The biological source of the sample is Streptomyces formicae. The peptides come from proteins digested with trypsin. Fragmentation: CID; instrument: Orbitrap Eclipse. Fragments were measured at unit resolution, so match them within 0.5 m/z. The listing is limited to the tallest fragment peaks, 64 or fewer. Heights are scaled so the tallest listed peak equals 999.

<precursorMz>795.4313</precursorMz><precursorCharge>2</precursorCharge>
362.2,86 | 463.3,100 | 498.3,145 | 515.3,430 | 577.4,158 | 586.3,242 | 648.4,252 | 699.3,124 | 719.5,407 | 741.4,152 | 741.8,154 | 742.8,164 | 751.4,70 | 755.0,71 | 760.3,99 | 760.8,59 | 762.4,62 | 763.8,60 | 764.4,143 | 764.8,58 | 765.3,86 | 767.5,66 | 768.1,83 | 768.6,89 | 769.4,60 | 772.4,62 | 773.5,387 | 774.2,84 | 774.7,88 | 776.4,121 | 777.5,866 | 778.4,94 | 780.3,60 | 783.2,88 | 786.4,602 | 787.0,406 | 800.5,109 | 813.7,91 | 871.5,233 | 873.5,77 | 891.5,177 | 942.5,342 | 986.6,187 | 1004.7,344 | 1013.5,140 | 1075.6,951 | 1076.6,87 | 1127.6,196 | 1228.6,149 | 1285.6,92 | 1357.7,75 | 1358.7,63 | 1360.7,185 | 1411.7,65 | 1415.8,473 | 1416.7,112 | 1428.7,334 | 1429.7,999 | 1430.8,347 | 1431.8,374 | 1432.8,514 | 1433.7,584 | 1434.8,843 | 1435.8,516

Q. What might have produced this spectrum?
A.
1) [+304.2071]-GTNAAATLAPAGDR (prob. 0.99)

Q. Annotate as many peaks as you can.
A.
| m/z | ion |
|---|---|
| 515.3 | y5 |
| 586.3 | y6 |
| 699.3 | y7 |
| 800.5 | y8 |
| 871.5 | y9 |
| 942.5 | y10 |
| 1013.5 | y11 |
| 1127.6 | y12 |
| 1228.6 | y13 |
| 362.2 | b1 |
| 463.3 | b2 |
| 577.4 | b3 |
| 648.4 | b4 |
| 719.5 | b5 |
| 891.5 | b7 |
| 1004.7 | b8 |
| 1075.6 | b9 |
| 1415.8 | b13 |
| 772.4 | b6-H2O |
| 773.5 | b6-NH3 |
| 873.5 | b7-H2O |
| 986.6 | b8-H2O |
| 762.4 | a6 |
| 498.3 | y5-NH3 or y11-H2O(2+) |
| 786.4 | parent-H2O(2+) |
| 1076.6 | b9 M+1 |
| 1416.7 | b13 M+1 |

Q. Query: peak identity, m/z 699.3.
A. The m/z 699.3 peak is y7, meaning the last 7 residues (LAPAGDR), charge 1+.

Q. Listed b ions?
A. b1, b2, b3, b4, b5, b7, b8, b9 and b13.